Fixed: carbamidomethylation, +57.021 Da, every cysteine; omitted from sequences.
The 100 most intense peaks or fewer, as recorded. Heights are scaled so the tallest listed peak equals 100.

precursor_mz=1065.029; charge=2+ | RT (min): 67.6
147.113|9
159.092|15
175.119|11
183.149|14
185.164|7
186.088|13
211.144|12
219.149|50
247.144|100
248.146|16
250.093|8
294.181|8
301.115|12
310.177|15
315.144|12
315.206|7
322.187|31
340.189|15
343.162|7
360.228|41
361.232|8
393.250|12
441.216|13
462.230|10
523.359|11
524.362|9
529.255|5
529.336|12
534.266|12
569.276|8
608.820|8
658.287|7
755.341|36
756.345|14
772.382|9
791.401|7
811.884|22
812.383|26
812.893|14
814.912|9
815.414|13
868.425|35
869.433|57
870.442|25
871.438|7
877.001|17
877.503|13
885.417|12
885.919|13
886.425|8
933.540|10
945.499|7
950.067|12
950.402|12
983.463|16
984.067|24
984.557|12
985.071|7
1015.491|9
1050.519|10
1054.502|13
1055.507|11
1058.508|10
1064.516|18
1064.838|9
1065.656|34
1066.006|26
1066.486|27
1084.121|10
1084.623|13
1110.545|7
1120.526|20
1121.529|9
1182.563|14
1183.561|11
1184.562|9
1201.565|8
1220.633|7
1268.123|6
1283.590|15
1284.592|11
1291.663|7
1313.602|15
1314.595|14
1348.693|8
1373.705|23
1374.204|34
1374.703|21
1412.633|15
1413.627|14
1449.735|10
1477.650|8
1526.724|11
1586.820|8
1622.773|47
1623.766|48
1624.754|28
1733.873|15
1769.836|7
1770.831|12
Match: FVIFPIEYHDIWQMYK
Confidence: confident, 99%
Not ruled out: none found
Calculated mass: 2128.0492 Da; Species: Homo sapiens; Observed mass: 2128.043 Da
Peak annotations: 247.144 [b2], 219.149 [a2], 1623.766 [y12 iso1], 1622.773 [y12], 360.228 [b3], 755.341 [internal PIEYHD], 812.383 [y12^2+ iso1], 811.884 [y12^2+], 1120.526 [y8], 248.146 [b2 iso1], 983.463 [y7], 310.177 [y2], 1283.590 [y9], 1412.633 [y10], 159.092 [imm. W], 340.189 [internal PIE], 1413.627 [y10 iso1], 756.345 [internal PIEYHD iso1], 441.216 [y3], 885.919 [y13^2+ iso1], 885.417 [y13^2+], 1770.831 [y13 iso1], 1284.592 [y9 iso1], 147.113 [y1], 1121.529 [y8 iso1], 886.425 [y13^2+ iso2], 569.276 [y4], 361.232 [b3 iso1], 1769.836 [y13]

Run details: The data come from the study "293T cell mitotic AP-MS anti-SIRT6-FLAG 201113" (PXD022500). The sample originates from Homo sapiens. Sample details: strain: HEK293T; material: cells; treatment: paclitaxel (mitotic arrest); time: mitosis; medium: DMEM with 10% fetal bovine serum; extract: anti-FLAG immunoprecipitation, in-gel digest. Enzyme used for proteolysis: trypsin. Fragmentation was carried out by HCD, with Q Exactive HF as the instrument.